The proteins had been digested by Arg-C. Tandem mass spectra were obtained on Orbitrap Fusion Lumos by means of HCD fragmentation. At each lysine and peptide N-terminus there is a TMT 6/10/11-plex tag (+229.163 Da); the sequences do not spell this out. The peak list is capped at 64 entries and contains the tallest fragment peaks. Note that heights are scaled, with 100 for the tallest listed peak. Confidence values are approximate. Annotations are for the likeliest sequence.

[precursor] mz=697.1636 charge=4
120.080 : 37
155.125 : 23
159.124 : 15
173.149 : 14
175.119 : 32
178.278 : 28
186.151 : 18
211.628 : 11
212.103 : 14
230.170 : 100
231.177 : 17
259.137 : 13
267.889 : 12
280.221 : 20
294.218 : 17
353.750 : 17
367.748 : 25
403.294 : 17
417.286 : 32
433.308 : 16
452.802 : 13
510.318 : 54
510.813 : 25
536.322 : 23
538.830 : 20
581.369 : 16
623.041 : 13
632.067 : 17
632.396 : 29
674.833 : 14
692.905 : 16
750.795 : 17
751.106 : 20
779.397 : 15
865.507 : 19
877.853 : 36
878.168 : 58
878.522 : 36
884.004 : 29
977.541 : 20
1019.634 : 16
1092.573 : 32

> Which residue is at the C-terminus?
Arginine, symbol R.

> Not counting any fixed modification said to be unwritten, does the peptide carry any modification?
No.

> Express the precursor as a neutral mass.
2784.625 Da, which is the difference m/z − 1.00728 multiplied by 4.

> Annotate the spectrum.
175.119 -> y1; 536.322 -> y4; 779.397 -> y6; 1092.573 -> y9; 884.004 -> y13²⁺; 294.218 -> b1²⁺; 367.748 -> b2²⁺; 417.286 -> b3²⁺; 452.802 -> b4²⁺; 1019.634 -> b5; 510.318 -> b5²⁺; 538.830 -> b6²⁺; 259.137 -> y2-NH3; 692.905 -> parent-NH3⁴⁺; 120.080 -> immonium F; 230.170 -> tag ion

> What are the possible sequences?
KFVADGIFKAELNEFLTR
Confidence: almost certain, 99%